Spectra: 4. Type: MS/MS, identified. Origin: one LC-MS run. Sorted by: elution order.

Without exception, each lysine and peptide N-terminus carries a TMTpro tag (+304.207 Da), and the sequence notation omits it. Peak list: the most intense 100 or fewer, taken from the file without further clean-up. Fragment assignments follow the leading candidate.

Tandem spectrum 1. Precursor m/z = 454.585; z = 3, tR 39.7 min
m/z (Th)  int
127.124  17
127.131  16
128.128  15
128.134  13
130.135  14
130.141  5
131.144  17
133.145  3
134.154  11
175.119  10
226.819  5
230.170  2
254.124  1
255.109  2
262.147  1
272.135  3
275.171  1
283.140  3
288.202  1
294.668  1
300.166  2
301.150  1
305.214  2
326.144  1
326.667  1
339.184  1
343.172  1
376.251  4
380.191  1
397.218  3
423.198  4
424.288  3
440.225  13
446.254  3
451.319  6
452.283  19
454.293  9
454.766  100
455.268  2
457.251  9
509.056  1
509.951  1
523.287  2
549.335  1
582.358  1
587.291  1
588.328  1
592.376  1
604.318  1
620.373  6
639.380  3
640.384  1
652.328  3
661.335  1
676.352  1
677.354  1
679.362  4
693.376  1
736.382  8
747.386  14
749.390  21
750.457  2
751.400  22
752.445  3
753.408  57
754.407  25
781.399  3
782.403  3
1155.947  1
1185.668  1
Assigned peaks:
451.319: y1
582.358: y2
639.380: y3
376.251: b1
523.287: b2
652.328: b3
588.328: b3-CH4SO
305.214: intact tag
127.124: reporter
127.131: reporter
128.128: reporter
128.134: reporter
130.135: reporter
130.141: reporter
131.144: reporter
133.145: reporter
134.154: reporter
640.384: y3 isotope
Leading candidate: AM(+15.99)EAGMK (0.90)

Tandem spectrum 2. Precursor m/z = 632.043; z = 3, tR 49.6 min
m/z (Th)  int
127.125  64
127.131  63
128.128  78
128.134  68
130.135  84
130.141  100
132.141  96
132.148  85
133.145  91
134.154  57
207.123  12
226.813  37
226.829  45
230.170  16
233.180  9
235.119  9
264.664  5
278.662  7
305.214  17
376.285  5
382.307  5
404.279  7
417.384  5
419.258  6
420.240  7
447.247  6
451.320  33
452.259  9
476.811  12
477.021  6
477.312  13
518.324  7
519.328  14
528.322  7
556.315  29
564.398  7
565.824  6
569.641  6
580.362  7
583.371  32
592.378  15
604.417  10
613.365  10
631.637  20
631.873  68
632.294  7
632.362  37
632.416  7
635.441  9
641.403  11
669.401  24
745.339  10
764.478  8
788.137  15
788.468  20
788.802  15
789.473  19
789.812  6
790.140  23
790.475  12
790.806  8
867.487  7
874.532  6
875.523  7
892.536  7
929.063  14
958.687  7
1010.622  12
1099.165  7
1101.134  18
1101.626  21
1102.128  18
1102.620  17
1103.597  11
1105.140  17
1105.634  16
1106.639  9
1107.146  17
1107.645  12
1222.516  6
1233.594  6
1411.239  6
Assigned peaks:
451.320: y1
564.398: y2
635.441: y3
764.478: y4
892.536: y5
613.365: y8++
419.258: b1
556.315: b2
278.662: b2++
669.401: b3
452.259: b5++
565.824: b7++
874.532: y5-H2O
875.523: y5-NH3
528.322: a2
641.403: a3
305.214: intact tag
127.125: reporter
127.131: reporter
128.128: reporter
128.134: reporter
130.135: reporter
130.141: reporter
132.141: reporter
132.148: reporter
133.145: reporter
134.154: reporter
Leading candidate: NHLPHVQEALK (0.99)

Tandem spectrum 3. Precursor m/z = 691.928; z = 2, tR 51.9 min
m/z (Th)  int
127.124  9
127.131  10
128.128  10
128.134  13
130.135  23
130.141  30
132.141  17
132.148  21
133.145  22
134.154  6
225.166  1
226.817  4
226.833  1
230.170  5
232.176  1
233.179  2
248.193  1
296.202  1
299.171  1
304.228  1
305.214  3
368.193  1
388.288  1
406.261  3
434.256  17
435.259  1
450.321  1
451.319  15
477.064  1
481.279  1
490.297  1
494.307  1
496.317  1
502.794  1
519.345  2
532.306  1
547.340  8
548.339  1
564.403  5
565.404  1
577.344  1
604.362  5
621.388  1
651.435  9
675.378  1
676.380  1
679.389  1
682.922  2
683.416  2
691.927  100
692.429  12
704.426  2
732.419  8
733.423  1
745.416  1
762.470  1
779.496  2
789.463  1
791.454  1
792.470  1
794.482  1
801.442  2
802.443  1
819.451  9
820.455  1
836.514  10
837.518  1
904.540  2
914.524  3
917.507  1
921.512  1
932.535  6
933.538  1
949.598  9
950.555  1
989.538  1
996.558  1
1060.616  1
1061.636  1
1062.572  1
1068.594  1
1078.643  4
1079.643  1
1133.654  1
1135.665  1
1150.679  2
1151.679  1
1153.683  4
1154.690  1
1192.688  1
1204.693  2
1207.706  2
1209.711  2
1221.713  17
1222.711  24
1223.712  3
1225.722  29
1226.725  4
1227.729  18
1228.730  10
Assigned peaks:
451.319: y1
564.403: y2
651.435: y3
779.496: y4
836.514: y5
949.598: y6
434.256: b1
547.340: b2
604.362: b3
732.419: b4
819.451: b5
932.535: b6
762.470: y4-NH3
801.442: b5-H2O
914.524: b6-H2O
406.261: a1
519.345: a2
704.426: a4
791.454: a5
904.540: a6
682.922: parent-H2O++
683.416: parent-NH3++
691.927: parent++
299.171: int IGQ
305.214: intact tag
127.124: reporter
127.131: reporter
128.128: reporter
128.134: reporter
130.135: reporter
130.141: reporter
132.141: reporter
132.148: reporter
133.145: reporter
134.154: reporter
435.259: b1 isotope
548.339: b2 isotope
565.404: y2 isotope
692.429: parent++ isotope
733.423: b4 isotope
802.443: b5-H2O isotope
820.455: b5 isotope
837.518: y5 isotope
933.538: b6 isotope
Leading candidate: EIGQSIK (0.99)

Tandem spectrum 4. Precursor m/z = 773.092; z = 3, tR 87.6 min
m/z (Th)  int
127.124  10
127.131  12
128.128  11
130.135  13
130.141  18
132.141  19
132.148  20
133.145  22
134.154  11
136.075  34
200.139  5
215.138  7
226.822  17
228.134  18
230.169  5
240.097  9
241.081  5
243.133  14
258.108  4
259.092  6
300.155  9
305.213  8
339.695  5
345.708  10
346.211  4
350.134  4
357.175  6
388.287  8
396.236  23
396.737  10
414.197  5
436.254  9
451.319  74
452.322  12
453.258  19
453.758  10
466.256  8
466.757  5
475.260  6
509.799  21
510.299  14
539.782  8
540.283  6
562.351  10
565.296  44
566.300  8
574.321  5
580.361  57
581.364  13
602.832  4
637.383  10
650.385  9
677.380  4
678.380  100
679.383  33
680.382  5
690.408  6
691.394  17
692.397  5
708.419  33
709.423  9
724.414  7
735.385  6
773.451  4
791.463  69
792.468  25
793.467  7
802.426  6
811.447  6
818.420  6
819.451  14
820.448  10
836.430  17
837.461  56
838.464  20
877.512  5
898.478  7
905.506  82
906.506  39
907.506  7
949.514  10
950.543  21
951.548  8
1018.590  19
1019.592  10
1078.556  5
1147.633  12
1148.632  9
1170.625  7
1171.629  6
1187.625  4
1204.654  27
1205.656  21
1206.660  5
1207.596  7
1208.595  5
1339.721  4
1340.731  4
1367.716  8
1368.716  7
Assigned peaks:
451.319: y1
580.361: y2
708.419: y3
837.461: y4
950.543: y5
1170.625: y7
436.254: b1
565.296: b2
678.380: b3
791.463: b4
905.506: b5
1018.590: b6
1147.633: b7
1204.654: b8
1367.716: b9
562.351: y2-H2O
690.408: y3-H2O
691.394: y3-NH3
345.708: y3-H2O++
819.451: y4-H2O
811.447: y11-H2O++
1187.625: b8-NH3
650.385: a3
877.512: a5
1339.721: a9
200.139: int IN-CO
215.138: int EI-CO
228.134: int IN
240.097: int EQ-H2O
243.133: int EI
258.108: int EQ
300.155: int LEG
350.134: int EGY
357.175: int NLE
414.197: int NLEG
136.075: Y immonium
305.213: intact tag
127.124: reporter
127.131: reporter
128.128: reporter
130.135: reporter
130.141: reporter
132.141: reporter
132.148: reporter
133.145: reporter
134.154: reporter
346.211: y3-H2O++ isotope
452.322: y1 isotope
566.300: b2 isotope
581.364: y2 isotope
679.383: b3 isotope
680.382: b3 2nd isotope
692.397: y3-NH3 isotope
709.423: y3 isotope
792.468: b4 isotope
793.467: b4 2nd isotope
820.448: y4-H2O isotope
838.464: y4 isotope
906.506: b5 isotope
907.506: b5 2nd isotope
951.548: y5 isotope
1019.592: b6 isotope
1148.632: b7 isotope
1171.629: y7 isotope
1205.656: b8 isotope
1206.660: b8 2nd isotope
1340.731: a9 isotope
1368.716: b9 isotope
Leading candidate: MEIINLEGYIEQEK (0.99)

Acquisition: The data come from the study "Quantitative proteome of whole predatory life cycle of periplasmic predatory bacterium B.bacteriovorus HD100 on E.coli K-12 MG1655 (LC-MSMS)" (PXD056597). The sample derives from Bdellovibrio bacteriovorus HD100. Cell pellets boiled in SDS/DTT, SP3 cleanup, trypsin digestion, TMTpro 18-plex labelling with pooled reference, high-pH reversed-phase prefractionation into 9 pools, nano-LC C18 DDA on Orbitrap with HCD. The sample: strain: HD100 and K-12 MG1655; material: cell pellet; genotype: wild type; medium: Ca/HEPES buffer. Protease: trypsin. The experiment used Orbitrap Fusion Lumos as its mass spectrometer.